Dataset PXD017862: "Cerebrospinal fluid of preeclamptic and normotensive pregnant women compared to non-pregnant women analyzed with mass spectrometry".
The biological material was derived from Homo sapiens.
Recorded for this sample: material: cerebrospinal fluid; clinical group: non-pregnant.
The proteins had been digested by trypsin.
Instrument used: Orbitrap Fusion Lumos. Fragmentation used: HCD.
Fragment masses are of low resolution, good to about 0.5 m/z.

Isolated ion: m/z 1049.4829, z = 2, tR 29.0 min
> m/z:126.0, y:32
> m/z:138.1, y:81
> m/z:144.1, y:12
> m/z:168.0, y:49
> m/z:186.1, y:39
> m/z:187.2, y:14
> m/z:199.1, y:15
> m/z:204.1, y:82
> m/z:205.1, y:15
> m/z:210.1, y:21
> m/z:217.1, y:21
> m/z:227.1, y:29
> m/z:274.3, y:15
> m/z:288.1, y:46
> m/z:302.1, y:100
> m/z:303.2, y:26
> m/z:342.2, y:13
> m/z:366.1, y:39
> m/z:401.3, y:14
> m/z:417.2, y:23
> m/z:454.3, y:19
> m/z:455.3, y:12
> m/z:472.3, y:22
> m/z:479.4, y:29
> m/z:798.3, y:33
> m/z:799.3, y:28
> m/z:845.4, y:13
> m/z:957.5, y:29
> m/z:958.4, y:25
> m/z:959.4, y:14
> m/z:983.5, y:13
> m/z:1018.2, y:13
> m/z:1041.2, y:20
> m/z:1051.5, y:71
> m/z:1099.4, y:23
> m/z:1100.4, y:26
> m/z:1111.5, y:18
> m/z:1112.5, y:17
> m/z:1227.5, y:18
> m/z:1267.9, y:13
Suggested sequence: SEALAVDGAGKPGAEEAQDPEG (good, 90%)
Elemental formula: C86H136N24O37
Calculated monoisotopic mass: 2096.9498 Da
Precursor mass error: +0.7 ppm
Intensity explained: 28%
Source protein: Chromogranin-A (CHGA, P10645)
Location: 272-293
Protein's organism: Homo sapiens
Neutral mass: 2096.951 Da
Assigned peaks: y2 205.1, y3 302.1, y4 417.2, y11 1099.4, y12 1227.5, b2 217.1, b3 288.1, b4 401.3, b5 472.3, b2-18 199.1, b5-18 454.3